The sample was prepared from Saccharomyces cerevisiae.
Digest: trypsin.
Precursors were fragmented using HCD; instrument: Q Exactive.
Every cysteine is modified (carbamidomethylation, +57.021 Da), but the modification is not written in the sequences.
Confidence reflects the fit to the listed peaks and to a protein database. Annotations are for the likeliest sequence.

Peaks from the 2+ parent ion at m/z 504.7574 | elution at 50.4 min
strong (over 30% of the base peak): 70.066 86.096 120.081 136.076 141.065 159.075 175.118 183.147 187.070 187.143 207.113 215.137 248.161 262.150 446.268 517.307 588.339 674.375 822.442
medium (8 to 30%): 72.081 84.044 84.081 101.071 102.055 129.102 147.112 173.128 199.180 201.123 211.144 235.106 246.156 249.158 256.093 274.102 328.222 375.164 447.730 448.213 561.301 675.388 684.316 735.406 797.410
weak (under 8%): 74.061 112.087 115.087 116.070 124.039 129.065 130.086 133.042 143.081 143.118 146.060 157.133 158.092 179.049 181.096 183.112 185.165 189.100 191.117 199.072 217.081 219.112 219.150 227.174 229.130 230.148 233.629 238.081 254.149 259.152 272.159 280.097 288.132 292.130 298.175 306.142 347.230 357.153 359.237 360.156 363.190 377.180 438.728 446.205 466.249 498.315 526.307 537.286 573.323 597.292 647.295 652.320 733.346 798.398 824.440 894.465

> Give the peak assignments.
  175.118 y1 +R
  246.156 y2 +A
  359.237 y3 +I
  446.268 y4 +S
  517.307 y5 +A
  259.152 y5²⁺
  588.339 y6 +A
  735.406 y7 +F
  822.442 y8 +S
  187.070 b2 +GE
  274.102 b3 +S
  158.092 y1-NH3
  229.130 y2-NH3
  256.093 b3-H2O
  159.075 a2
  254.149 int(ASI-H2O)
  272.159 int(ASI)
  288.132 int(SFA-H2O)
  306.142 int(SFA)
  377.180 int(SFAA)
  84.044 imm. E-H2O
  86.096 imm. L/I
  102.055 imm. E
  112.087 imm. R-NH3
  120.081 imm. F

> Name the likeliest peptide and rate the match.
GESFAASIAR, near certain

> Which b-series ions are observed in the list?
b2 and b3.

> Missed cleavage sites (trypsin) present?
None were missed.